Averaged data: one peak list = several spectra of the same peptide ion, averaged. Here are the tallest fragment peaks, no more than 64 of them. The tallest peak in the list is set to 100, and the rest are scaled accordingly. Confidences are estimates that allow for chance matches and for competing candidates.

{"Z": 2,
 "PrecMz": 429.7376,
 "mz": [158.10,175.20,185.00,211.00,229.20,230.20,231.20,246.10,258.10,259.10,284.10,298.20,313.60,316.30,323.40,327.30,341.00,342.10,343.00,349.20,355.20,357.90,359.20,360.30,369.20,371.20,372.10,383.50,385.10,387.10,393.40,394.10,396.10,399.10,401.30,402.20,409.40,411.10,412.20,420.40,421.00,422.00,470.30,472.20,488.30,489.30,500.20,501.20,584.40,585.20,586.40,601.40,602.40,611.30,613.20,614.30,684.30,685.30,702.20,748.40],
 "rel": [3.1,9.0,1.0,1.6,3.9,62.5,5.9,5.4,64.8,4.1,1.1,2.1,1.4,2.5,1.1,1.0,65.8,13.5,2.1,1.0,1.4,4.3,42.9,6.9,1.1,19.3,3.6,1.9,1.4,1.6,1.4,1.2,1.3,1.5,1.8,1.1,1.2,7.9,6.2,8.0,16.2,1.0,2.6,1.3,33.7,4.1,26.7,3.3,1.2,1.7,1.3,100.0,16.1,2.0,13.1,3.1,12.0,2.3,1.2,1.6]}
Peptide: EQIELAR
How sure: near certain, 98%
Runners-up: none found
Mods: none
Chemical formula: C36H63N11O13
Monoisotopic mass: 857.4607 Da
Order not fixed by the main ion series: E1-Q2
Matched peaks:
601.40  y(5)
258.10  b(2)
230.20  a(2)
359.20  y(3)
488.30  y(4)
500.20  b(4)
371.20  b(3)
421.00  precursor-H2O++
602.40  y(5) iso1
613.20  b(5)
684.30  b(6)
175.20  y(1)
360.30  y(3) iso1
246.10  y(2)
489.30  y(4) iso1
229.20  y(2)-NH3
372.10  b(3) iso1
501.20  b(4) iso1
158.10  y(1)-NH3
614.30  b(5) iso1
470.30  y(4)-H2O
685.30  b(6) iso1

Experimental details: Sample from Schizosaccharomyces pombe. Peptide fragmentation: CID. Low-resolution MS/MS; allow 0.5 m/z on fragment masses.